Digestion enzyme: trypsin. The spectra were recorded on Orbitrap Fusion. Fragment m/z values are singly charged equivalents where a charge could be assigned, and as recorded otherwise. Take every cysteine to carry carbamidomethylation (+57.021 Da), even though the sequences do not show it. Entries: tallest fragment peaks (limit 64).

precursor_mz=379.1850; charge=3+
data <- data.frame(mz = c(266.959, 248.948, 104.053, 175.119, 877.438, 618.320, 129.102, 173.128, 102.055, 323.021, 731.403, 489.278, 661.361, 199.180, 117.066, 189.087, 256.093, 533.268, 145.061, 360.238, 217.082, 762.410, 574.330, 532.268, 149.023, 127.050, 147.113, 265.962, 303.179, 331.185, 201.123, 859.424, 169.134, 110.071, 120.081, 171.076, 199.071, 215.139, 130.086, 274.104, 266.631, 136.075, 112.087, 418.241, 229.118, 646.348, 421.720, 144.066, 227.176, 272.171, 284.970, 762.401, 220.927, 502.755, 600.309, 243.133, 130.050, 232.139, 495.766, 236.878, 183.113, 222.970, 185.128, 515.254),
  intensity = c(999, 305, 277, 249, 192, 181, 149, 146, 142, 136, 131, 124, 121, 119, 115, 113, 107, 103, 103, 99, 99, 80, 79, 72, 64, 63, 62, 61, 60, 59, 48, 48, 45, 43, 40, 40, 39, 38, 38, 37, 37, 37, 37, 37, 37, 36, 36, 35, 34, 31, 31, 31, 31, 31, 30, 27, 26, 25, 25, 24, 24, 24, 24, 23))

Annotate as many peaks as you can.
104.05,Imm-M
175.12,y1
618.32,y5
102.06,Imm-E
731.40,y6
489.28,y4
256.09,internal GSE-H2O
360.24,y3
274.10,internal GSE
112.09,Imm-R-NH3
421.72,y7-H2O 2+
502.76,y9 2+
600.31,y5-H2O

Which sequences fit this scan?
MGSELEEGKR (99%)

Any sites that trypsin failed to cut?
Count: 1. Location: after K9.